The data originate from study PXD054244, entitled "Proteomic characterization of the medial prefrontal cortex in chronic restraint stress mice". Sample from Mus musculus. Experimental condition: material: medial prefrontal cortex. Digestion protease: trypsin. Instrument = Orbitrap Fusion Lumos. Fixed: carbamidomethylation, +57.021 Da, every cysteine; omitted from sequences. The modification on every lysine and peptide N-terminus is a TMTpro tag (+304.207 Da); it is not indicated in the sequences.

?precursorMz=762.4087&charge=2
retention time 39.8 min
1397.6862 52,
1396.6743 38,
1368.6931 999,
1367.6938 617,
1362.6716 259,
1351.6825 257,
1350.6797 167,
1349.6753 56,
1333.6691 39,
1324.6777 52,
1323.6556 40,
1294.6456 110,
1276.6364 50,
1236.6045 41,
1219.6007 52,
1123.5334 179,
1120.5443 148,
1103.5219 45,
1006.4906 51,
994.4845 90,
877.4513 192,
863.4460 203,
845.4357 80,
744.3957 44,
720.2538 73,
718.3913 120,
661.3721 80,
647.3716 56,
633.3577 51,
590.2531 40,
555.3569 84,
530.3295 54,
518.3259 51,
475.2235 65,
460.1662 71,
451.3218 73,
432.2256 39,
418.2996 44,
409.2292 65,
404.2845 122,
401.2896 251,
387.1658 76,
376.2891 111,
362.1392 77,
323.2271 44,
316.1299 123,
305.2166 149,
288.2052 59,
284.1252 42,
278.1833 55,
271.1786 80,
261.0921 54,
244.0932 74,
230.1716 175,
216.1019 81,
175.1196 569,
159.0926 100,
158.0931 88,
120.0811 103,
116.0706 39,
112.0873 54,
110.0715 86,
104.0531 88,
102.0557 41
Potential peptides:
1. VNEDTMELIR - very strong
PTMs: only the fixed ones
Formula: C58[13C]7H111N15[15N]2O22S
Calculated mass: 1522.7986 Da
Precursor mass error: +2.8 ppm
Matched intensity: 43%
Bonds covered: 8 of 9
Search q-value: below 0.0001
Protein: Long-chain fatty acid transport protein 4 (Slc27a4, Q91VE0)
Taxon: Mus musculus
Precursor neutral mass: 1522.803 Da
Order taken from the database: D4-T5
Fragment matches:
102.0557,imm(E)
104.0531,imm(M)
112.0873,imm(R-NH3)
158.0931,y1-NH3
175.1196,y1
271.1786,y2-NH3
288.2052,y2
305.2166,intact tag
362.1392,internal-TME
376.2891,a1
401.2896,y3
404.2845,b1
460.1662,internal-NEDT
475.2235,internal-TMEL
518.3259,b2
530.3295,y4
647.3716,b3
661.3721,y5
744.3957,b4-H2O
845.4357,b5-H2O
863.4460,b5
877.4513,y7
994.4845,b6
1006.4906,y8
1103.5219,y9-NH3
1120.5443,y9
1123.5334,b7
1219.6007,b8-NH3
1236.6045,b8
1349.6753,b9